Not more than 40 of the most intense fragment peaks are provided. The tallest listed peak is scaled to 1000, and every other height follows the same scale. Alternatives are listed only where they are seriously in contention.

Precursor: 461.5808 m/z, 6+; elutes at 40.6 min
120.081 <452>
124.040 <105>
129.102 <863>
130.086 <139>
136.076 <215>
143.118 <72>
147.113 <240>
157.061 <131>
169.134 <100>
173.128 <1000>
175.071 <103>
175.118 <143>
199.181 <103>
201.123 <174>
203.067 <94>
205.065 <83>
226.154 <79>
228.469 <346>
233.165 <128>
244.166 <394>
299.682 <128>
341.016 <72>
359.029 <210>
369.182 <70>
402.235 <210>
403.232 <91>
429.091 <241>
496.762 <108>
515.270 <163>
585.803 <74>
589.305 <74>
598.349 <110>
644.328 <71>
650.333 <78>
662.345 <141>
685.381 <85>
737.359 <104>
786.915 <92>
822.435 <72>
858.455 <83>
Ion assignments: 147.113 y1+ +K, 244.166 y2+ +P, 402.235 y4+ +SA, 299.682 y6++ +PV, 786.915 y14++, 822.435 y15++ +A, 201.123 b2+ +SL, 129.102 y1-H2O+, 130.086 y1-NH3+, 226.154 y2-H2O+, 173.128 a2+, 175.071 int. SD-CO, 203.067 int. SD, 120.081 imm F
Sequence: SLSDTAKPHIAAPFKEEEKSPVSAPK
Posterior probability: 90%
Could also be: nothing close
Elemental formula: C123H198N32O40; Theoretical neutral mass: 2763.4443 Da; Share of listed intensity explained: 56%; From protein: Krueppel-like factor 10 (KLF10, Q13118); Observed mass: 2763.441 Da; Order taken from the database: S1-L2, S3-A11, P13-S20, P21-V22, S23-A24

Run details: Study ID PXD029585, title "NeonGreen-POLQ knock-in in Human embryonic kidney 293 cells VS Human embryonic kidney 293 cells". Source organism: Homo sapiens. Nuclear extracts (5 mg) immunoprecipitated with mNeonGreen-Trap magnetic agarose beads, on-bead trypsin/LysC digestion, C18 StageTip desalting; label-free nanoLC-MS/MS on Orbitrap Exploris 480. Experimental condition: strain: HEK-293T; material: nuclear extract; extract: mNeonGreen-Trap immunoprecipitation. Protease for the digest: trypsin. Instrument: Orbitrap Exploris 480 (fragmentation by HCD).